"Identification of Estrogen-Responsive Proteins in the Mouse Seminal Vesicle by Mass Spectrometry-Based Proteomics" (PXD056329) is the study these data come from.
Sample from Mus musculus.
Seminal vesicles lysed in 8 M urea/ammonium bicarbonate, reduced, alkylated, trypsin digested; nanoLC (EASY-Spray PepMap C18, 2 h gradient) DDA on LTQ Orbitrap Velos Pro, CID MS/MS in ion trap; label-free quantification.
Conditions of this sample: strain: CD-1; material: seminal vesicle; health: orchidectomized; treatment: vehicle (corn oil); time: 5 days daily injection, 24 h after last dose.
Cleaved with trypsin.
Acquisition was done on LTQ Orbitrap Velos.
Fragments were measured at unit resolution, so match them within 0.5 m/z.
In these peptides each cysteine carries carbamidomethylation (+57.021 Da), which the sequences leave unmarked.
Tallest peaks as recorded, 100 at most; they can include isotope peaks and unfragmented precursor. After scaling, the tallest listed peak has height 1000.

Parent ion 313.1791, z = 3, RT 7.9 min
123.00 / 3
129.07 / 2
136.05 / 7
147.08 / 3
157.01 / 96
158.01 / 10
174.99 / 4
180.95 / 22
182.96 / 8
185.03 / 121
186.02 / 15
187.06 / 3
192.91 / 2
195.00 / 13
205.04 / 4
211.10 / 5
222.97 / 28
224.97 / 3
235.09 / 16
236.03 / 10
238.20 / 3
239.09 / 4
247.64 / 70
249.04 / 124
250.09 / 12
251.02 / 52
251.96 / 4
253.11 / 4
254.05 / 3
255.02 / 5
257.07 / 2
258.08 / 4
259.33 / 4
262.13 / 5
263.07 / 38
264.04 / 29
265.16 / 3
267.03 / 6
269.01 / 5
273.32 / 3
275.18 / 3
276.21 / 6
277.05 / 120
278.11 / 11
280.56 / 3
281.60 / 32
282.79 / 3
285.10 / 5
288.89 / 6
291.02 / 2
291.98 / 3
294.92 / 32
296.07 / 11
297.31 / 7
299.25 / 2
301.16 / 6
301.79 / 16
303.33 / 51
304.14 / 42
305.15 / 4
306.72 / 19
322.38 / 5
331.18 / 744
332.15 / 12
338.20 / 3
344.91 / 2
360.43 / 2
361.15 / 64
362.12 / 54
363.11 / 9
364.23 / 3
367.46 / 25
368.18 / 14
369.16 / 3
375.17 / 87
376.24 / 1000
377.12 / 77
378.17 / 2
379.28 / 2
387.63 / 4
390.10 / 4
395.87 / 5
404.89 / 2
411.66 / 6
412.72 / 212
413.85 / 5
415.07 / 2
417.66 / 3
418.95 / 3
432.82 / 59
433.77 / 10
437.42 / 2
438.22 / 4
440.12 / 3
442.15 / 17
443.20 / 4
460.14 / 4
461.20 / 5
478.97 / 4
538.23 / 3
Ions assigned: 331.18: y2 | 281.60: y5++ | 412.72: y7++ | 277.05: b2 | 376.24: b3 | 157.01: y1-H2O | 249.04: a2 | 377.12: b3 13C
Likeliest peptide: LYVSSGRR
Conf.: 0.85
Next best: none
Molecular formula: C40H68N14O12
Monoisotopic mass: 936.5141 Da
Precursor mass error: +1.4 ppm
Backbone bonds with an ion: 4 of 7
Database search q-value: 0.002
Organism: Mus musculus
Measured neutral mass: 936.515 Da
Order not fixed by the main ion series: S4-G6